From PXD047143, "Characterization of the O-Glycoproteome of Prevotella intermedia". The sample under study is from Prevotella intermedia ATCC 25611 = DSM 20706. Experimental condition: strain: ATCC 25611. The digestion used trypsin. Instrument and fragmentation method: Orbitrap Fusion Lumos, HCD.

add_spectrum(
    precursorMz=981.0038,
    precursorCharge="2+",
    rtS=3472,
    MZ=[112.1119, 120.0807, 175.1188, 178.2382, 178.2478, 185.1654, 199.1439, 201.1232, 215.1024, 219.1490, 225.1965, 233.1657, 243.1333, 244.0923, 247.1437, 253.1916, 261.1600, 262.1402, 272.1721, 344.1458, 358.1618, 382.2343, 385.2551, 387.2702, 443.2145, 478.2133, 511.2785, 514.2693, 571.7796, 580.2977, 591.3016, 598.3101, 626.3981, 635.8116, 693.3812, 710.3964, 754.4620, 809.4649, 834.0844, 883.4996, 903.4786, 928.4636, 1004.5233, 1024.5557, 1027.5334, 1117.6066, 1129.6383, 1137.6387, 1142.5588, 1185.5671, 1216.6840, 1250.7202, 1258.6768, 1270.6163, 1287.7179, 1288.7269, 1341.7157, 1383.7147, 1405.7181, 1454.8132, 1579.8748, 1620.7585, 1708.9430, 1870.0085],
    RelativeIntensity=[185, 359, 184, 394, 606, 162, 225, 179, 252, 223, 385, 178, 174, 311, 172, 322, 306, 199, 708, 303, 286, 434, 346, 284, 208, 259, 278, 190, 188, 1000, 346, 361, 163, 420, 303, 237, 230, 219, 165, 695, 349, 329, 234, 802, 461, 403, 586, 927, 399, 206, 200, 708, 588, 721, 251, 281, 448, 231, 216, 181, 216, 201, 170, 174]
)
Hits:
1. VDLDLM(ox)EFVEQQILPR 0.99
Chemical formula: C87H141N21O28S
Precursor mass error: -2.3 ppm
Bond coverage: 11 of 15
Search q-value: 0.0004
Observed mass: 1959.993 Da
Assignments: 272.1721 [y2+]; 883.4996 [y7+]; 1258.6768 [y10+]; 1129.6383 [y9+]; 1341.7157 [y11-CH4SO+]; 120.0807 [Imm-F]; 385.2551 [y3+]; 344.1458 [internal DLD]; 215.1024 [b2+]; 754.4620 [y6+]; 1405.7181 [y11+]; 443.2145 [b4+]; 175.1188 [y1+]; 626.3981 [y5+]
Further peaks fit a co-eluting peptide: AMLEDIAVLTGGVVISEDK/2 at m/z 980.52, with 262.1402 [y2+]; 478.2133 [y4+]; 591.3016 [y5+]; 903.4786 [y9+]; 1004.5233 [y10+]; 1117.6066 [y11+]; 1216.6840 [y12+]; 1287.7179 [y13+]